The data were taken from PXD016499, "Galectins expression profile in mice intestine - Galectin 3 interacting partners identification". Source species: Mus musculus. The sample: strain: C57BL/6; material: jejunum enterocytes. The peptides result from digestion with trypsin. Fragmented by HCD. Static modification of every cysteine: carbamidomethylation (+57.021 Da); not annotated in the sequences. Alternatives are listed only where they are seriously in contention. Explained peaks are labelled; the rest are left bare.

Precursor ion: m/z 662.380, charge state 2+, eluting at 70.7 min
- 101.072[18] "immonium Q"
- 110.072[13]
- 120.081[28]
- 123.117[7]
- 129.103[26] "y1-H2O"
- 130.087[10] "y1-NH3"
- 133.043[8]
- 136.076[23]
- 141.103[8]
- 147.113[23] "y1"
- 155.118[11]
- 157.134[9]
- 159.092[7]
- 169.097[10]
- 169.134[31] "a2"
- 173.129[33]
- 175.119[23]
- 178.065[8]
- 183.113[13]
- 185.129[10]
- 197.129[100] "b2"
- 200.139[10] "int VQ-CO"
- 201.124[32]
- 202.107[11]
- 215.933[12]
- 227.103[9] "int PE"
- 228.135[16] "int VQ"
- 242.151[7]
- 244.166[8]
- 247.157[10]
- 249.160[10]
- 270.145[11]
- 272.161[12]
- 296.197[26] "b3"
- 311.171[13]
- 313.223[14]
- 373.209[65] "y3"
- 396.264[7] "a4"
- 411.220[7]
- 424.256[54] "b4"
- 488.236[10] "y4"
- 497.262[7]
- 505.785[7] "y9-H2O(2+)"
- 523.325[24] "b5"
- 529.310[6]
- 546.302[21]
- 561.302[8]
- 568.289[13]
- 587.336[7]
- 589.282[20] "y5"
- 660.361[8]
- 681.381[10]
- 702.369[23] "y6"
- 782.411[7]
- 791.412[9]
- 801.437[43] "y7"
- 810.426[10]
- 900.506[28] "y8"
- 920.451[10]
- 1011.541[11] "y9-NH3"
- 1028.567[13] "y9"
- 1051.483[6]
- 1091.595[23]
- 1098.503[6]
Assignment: [Delta:H(2)C(2)]-LGVQVVITDPEK, very likely
Mods: an acetaldehyde adduct on the N-terminus | Calculated monoisotopic mass: 1322.7446 Da | Bond coverage: 9 of 11 | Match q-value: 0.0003 | Source protein: T-complex protein 1 subunit alpha (Tcp1, P11983) | Organism: Mus musculus | Precursor neutral mass: 1322.745 Da | Residues whose order the peaks leave open: L1-G2, P10-E11